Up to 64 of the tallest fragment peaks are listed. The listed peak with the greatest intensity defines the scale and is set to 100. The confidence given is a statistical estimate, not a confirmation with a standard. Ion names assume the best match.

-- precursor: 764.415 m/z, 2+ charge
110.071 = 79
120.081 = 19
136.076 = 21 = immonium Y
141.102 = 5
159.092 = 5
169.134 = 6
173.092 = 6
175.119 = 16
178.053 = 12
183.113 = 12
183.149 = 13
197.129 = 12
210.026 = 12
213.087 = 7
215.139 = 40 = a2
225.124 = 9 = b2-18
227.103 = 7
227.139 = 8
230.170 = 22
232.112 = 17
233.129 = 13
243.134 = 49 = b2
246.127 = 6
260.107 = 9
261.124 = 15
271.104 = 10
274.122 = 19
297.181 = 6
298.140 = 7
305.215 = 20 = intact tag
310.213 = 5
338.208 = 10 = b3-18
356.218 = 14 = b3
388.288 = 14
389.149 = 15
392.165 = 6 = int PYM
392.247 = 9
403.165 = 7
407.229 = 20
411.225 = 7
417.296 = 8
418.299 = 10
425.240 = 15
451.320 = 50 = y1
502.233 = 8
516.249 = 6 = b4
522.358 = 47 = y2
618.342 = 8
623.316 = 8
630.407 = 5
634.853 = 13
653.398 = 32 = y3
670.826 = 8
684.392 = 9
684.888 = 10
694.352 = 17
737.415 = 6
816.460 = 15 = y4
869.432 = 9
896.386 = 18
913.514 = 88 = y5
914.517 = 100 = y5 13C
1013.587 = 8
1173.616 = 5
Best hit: ELIC[Carbamidomethyl]VPYMAK[TMTpro]
Conf.: very strong, 98%
Modified residues: carbamidomethylation on C4 and a TMTpro tag on K10; Explained intensity: 46%; Backbone bonds with an ion: 8 of 9; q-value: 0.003

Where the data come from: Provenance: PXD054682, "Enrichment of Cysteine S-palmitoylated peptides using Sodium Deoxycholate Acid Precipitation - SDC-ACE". Species listed for the study: Acyrthosiphon pisum and Mus musculus. Digestion: trypsin. Which fragmentation method? HCD.